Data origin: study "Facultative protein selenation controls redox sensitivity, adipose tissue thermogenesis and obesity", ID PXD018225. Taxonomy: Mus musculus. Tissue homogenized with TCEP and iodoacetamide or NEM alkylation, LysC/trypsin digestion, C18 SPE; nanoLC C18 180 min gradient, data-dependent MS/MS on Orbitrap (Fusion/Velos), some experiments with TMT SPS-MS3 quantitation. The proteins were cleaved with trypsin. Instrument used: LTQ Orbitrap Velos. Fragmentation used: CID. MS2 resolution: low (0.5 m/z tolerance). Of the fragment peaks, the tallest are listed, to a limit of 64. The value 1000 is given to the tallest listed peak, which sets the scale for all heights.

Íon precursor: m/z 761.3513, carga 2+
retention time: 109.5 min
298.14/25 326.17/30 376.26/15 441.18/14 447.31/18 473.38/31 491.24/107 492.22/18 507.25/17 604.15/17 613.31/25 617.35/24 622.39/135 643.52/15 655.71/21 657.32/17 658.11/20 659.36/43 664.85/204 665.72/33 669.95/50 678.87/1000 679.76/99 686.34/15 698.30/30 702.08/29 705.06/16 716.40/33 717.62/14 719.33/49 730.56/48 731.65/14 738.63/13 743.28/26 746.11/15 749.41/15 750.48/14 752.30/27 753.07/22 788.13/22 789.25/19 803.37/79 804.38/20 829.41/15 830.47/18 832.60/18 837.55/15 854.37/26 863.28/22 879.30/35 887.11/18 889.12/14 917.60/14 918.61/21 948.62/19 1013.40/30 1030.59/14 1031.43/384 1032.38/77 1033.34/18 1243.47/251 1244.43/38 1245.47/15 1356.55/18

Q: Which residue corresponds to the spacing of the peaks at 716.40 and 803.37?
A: Peak-to-peak difference 86.97; matches serine (S), residue mass 87.03.

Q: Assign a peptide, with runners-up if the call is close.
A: [TMT6plex]-QDWGSC[Nethylmaleimide]PDIF (very high)

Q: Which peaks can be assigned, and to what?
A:
m/z 491.24: y4
m/z 492.22: y4 13C
m/z 659.36: b3
m/z 698.30: b4-H2O
m/z 716.40: b4
m/z 719.33: y5
m/z 752.30: precursor-H2O^2
m/z 803.37: b5
m/z 804.38: b5 13C
m/z 863.28: y7
m/z 1013.40: b6-H2O
m/z 1031.43: b6
m/z 1032.38: b6 13C
m/z 1243.47: b8
m/z 1244.43: b8 13C

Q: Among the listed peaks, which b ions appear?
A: b3, b4, b5, b6 and b8.

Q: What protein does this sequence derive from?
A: Oxysterol-binding protein 1 (Osbp, Q3B7Z2), residues 796 to 805.